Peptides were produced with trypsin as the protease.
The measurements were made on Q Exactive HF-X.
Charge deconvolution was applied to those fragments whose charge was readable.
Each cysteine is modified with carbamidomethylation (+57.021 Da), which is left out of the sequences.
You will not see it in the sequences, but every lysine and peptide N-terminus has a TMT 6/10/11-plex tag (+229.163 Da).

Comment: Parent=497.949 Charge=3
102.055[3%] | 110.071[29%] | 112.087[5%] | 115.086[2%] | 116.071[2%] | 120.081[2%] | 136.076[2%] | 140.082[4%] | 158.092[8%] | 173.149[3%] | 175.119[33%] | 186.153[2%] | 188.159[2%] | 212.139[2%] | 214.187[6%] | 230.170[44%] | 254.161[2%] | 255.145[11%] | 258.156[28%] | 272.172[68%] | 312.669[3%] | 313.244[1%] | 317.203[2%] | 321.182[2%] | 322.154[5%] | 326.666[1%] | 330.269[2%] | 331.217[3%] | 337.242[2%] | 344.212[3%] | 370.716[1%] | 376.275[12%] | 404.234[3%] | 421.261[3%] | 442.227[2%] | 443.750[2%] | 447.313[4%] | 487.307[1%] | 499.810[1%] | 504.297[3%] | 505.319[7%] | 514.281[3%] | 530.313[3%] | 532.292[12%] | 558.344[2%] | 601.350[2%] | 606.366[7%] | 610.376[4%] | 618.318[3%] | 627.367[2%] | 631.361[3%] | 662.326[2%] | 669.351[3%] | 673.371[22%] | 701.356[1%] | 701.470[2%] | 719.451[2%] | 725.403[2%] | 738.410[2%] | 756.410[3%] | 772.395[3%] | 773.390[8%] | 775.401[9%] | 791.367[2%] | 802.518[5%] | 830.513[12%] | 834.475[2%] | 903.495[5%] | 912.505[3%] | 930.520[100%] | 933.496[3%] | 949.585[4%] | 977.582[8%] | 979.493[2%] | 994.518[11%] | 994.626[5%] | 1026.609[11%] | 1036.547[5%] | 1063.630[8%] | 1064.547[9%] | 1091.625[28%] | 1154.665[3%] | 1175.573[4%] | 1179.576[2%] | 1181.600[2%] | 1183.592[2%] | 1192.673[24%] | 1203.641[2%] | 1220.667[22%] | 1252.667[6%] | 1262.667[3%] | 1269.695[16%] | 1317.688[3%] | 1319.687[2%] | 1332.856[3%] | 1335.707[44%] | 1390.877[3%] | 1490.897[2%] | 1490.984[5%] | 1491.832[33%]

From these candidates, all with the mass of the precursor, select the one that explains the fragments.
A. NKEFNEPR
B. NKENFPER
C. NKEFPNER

Final answer: A, NKEFNEPR.

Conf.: 0.99
Peak labels: {"y1": 175.119, "y2": 272.172, "y5": 662.326, "y6": 791.367, "b1": 344.212, "b2": 701.470, "b3": 830.513, "b4": 977.582, "b5": 1091.625, "b6": 1220.667, "y1-NH3": 158.092, "y2-H2O": 254.161, "y2-NH3": 255.145, "b6-NH3": 1203.641, "a3": 802.518, "a4": 949.585, "a5": 1063.630, "a6": 1192.673, "prec": 1491.832, "imm. E": 102.055, "imm. R-NH3": 112.087, "imm. F": 120.081, "tag ion": 230.170}